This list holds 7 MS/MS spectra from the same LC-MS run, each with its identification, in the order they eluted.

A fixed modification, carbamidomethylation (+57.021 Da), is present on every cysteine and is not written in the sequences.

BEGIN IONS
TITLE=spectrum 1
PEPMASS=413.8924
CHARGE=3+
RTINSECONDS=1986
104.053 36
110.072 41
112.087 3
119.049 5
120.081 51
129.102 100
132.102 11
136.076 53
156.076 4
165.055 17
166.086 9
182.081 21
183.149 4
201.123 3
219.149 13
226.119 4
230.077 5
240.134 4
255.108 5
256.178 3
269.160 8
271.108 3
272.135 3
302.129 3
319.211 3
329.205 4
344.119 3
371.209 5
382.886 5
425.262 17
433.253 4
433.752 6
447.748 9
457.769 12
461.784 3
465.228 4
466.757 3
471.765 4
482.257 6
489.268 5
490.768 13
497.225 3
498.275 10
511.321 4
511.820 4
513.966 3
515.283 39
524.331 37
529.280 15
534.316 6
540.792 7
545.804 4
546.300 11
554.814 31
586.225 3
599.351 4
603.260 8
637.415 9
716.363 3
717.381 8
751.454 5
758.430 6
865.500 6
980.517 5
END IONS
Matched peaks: 132.102 y1 +L, 269.160 y2 +H, 425.262 y3 +R, 524.331 y4 +V, 637.415 y5 +L, 319.211 y5++, 751.454 y6 +N, 865.500 y7 +N, 433.253 y7++, 980.517 y8 +D, 490.768 y8++, 554.814 y9++ +K, 603.260 b5, 302.129 b5++, 482.257 y8-NH3++, 545.804 y9-H2O++, 546.300 y9-NH3++, 586.225 b5-NH3, 344.119 internal DNN, 104.053 M immonium, 110.072 H immonium, 112.087 R-NH3 immonium
Call: MKDNNLVRHL
How sure: high
Other candidates: none found
Theoretical neutral mass: 1238.6554 Da; Peptide ends: one end was not made by the enzyme

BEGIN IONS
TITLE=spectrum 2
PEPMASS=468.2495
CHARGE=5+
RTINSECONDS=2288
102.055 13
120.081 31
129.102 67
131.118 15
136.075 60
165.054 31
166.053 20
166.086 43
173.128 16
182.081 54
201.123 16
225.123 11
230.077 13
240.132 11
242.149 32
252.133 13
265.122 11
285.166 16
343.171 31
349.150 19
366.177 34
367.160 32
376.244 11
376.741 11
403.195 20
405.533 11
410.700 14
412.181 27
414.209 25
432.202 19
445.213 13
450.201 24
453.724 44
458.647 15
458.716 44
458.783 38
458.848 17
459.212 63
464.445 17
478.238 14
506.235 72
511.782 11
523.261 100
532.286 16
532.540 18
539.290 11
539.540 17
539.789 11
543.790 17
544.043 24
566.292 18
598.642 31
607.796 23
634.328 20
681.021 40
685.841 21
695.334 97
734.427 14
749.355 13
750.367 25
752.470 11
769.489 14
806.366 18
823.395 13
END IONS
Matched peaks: 182.081 y1 +Y, 511.782 y9++, 598.642 y17+++, 285.166 b2 +RQ, 414.209 b3 +E, 607.796 b11++, 405.533 b11+++, 685.841 b13++ +VG, 750.367 b14++ +E, 681.021 b19+++, 464.445 parent-NH3^5, 343.171 internal RGE, 102.055 E immonium, 136.075 Y immonium
Call: RQEKGGSRGEEVGELSRGKLY isolated at M+2
How sure: fairly high
Other candidates: none found
Theoretical neutral mass: 2334.2040 Da

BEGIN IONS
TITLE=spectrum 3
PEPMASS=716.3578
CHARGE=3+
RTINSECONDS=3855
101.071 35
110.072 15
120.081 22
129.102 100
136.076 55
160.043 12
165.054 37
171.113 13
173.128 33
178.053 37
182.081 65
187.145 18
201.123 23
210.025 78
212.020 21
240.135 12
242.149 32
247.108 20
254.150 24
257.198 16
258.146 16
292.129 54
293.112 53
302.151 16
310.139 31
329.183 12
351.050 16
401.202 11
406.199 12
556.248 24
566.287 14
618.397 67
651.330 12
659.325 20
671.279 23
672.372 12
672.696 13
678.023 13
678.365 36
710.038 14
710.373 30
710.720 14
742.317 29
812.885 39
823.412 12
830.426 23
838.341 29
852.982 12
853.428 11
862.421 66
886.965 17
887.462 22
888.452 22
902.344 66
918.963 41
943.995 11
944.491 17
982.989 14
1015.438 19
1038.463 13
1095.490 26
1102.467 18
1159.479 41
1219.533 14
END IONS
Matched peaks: 182.081 y1 +Y, 310.139 y2 +Q, 651.330 y5 +EVL, 257.198 b2 +KK, 129.102 b2++, 618.397 b5 +TFL, 812.885 b13++, 862.421 b14++ +V, 918.963 b15++ +L, 982.989 b16++ +Q, 292.129 y2-H2O, 293.112 y2-NH3, 406.199 y3-NH3, 171.113 b3-NH3++, 101.071 Q immonium, 120.081 F immonium, 136.076 Y immonium
Call: KKTFLPEM[Oxidation]SEKCEVLQY isolated at M+1
How sure: fairly high
Other candidates: none found
Theoretical neutral mass: 2145.0486 Da

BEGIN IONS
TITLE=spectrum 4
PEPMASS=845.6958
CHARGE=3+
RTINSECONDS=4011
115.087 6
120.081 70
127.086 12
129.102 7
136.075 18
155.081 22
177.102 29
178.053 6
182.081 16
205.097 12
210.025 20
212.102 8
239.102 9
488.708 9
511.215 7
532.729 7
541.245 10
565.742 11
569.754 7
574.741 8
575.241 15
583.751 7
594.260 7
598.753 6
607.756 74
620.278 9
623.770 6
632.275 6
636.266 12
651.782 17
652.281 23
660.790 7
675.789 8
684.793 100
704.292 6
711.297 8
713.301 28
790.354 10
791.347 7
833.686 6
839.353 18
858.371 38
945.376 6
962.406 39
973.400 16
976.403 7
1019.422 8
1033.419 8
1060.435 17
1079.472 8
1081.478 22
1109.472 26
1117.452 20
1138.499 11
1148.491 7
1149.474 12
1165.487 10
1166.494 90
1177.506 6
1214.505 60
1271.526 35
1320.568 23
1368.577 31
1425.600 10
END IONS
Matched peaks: 182.081 y1 +Y, 239.102 y2 +G, 711.297 y7, 858.371 y8 +F, 973.400 y9 +N[Deamidated], 1060.435 y10 +S, 1117.452 y11 +G, 1214.505 y12 +P, 607.756 y12++, 1271.526 y13 +G, 636.266 y13++, 1368.577 y14 +P, 684.793 y14++, 1425.600 y15 +G, 713.301 y15++, 1079.472 y23++, 1165.487 y25++ +GD, 205.097 b2 +GF, 620.278 b6, 791.347 b9 +GGG, 962.406 b11 +GN, 1109.472 b12 +F, 1166.494 b13 +G, 583.751 b13++, 632.275 b14++ +P, 1320.568 b15 +G, 660.790 b15++, 1148.491 b25++, 598.753 y12-H2O++, 675.789 y14-H2O++, 704.292 y15-H2O++, 945.376 b11-NH3, 1149.474 b13-NH3, 574.741 b13-H2O++, 575.241 b13-NH3++, 623.770 b14-NH3++, 651.782 b15-H2O++, 652.281 b15-NH3++, 177.102 a2, 1081.478 a12, 1138.499 a13, 839.353 parent-H2O+++, 127.086 internal GP-CO, 155.081 internal GP, 212.102 internal GPG, 511.215 internal PGPGSN[Deamidated], 120.081 F immonium, 136.075 Y immonium
Call: GFGDSRGGGGNFGPGPGSN[Deamidated]FRGGSDGY isolated at M+1
How sure: fairly high
Other candidates: none found
Theoretical neutral mass: 2533.0643 Da

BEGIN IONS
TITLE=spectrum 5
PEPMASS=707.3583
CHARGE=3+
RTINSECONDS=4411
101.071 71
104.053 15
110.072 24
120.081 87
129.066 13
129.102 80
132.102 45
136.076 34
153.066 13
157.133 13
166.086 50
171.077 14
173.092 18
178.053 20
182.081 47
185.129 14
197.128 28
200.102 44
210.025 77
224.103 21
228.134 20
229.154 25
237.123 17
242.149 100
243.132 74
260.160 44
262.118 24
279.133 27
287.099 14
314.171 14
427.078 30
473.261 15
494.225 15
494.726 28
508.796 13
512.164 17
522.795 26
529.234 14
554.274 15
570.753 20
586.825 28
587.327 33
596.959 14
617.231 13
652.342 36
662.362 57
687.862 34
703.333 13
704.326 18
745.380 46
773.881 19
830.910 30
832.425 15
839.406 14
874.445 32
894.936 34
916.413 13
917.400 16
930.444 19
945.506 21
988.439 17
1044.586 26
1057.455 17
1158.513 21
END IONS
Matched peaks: 132.102 y1 +L, 260.160 y2 +Q, 262.118 b2 +FN, 832.425 b7, 945.506 b8 +L, 473.261 b8++, 1044.586 b9 +V, 522.795 b9++, 586.825 b10++ +Q, 652.342 b11++ +M, 687.862 b12++ +A, 745.380 b13++ +D, 773.881 b14++ +G, 830.910 b15++ +N, 894.936 b16++ +Q, 930.444 b17++ +A, 242.149 y2-H2O, 243.132 y2-NH3, 314.171 y3-NH3, 1057.455 y10-H2O, 287.099 internal DGN, 101.071 Q immonium, 104.053 M immonium, 120.081 F immonium, 587.327 b10++ iso1
Call: FNKKENALVQMADGNQAQL isolated at M+1
How sure: high
Other candidates: none found
Theoretical neutral mass: 2118.0528 Da

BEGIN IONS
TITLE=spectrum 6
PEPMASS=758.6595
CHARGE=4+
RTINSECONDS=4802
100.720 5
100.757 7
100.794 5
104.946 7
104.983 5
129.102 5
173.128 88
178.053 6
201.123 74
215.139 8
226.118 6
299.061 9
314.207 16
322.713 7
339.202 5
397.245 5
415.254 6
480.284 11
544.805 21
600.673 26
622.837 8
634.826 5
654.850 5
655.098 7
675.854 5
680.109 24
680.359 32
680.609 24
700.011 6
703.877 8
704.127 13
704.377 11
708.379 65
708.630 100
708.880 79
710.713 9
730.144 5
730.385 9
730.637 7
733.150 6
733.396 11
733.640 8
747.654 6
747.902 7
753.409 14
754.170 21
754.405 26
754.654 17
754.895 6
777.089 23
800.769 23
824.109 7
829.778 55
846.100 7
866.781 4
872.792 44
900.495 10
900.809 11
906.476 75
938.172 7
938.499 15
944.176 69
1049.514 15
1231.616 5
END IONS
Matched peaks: 322.713 y5++, 480.284 y8++ +VSE, 544.805 y9++ +E, 600.673 y16+++, 710.713 y19+++ +NTD, 753.409 y20+++ +K, 777.089 y21+++ +A, 800.769 y22+++ +A, 829.778 y23+++ +S, 872.792 y24+++ +E, 906.476 y25+++ +T, 680.109 y25++++, 944.176 y26+++ +L, 708.379 y26++++, 733.150 y27++++ +V, 201.123 b2 +TV, 314.207 b3 +L, 415.254 b4 +T, 1231.616 b12, 397.245 b4-H2O, 173.128 a2, 215.139 internal LT, 680.359 y25++++ iso1, 680.609 y25++++ iso2, 708.630 y26++++ iso1, 708.880 y26++++ iso2, 733.396 y27++++ iso1, 733.640 y27++++ iso2
Call: TVLTESAAKNTDAVRAAKDEVSESRRLL isolated at M+1
How sure: fairly high
Other candidates: none found
Theoretical neutral mass: 3029.6105 Da

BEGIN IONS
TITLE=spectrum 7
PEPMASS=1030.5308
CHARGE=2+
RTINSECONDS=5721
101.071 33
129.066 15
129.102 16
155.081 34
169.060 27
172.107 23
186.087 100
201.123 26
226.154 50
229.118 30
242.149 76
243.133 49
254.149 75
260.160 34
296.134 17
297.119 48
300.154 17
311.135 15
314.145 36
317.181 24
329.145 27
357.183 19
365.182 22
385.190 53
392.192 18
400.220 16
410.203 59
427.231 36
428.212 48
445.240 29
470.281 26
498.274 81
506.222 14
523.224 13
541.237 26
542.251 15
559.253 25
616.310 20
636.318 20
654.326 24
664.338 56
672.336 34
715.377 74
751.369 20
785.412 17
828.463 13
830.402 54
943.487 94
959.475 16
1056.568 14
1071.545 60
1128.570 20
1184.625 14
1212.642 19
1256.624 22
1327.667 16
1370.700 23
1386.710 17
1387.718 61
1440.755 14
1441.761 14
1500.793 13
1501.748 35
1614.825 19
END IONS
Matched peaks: 260.160 y2 +QL, 317.181 y3 +G, 445.240 y4 +Q, 1387.718 y12, 1500.793 y13 +L, 329.145 b4, 428.212 b5 +V, 559.253 b6 +M, 672.336 b7 +L, 1386.710 b13, 751.369 b14++ +D, 1614.825 b15 +L, 242.149 y2-H2O, 243.133 y2-NH3, 300.154 y3-NH3, 427.231 y4-H2O, 1370.700 y12-NH3, 311.135 b4-H2O, 410.203 b5-H2O, 541.237 b6-H2O, 654.326 b7-H2O, 400.220 a5, 254.149 internal PGV, 314.145 internal QGQ, 385.190 internal PGVM, 470.281 internal MLPK, 498.274 internal PGVML, 616.310 internal PKQDF, 715.377 internal PKQDFV, 101.071 Q immonium
Call: SSPGVMLPKQDFVDLQGQL isolated at M+1
How sure: high
Other candidates: none found
Theoretical neutral mass: 2058.0456 Da

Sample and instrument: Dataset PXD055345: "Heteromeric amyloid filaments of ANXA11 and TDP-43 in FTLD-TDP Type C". The sample comes from Homo sapiens. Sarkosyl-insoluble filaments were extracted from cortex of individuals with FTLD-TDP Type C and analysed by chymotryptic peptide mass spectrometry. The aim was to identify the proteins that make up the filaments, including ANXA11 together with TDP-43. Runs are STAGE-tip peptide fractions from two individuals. Sample details: material: prefrontal cortex, sarkosyl-insoluble filament extract; clinical group: FTLD-TDP type C; extract: sarkosyl-insoluble, chymotrypsin digest; fraction: 4. The peptides come from proteins digested with chymotrypsin. Setup: Q Exactive Plus, HCD.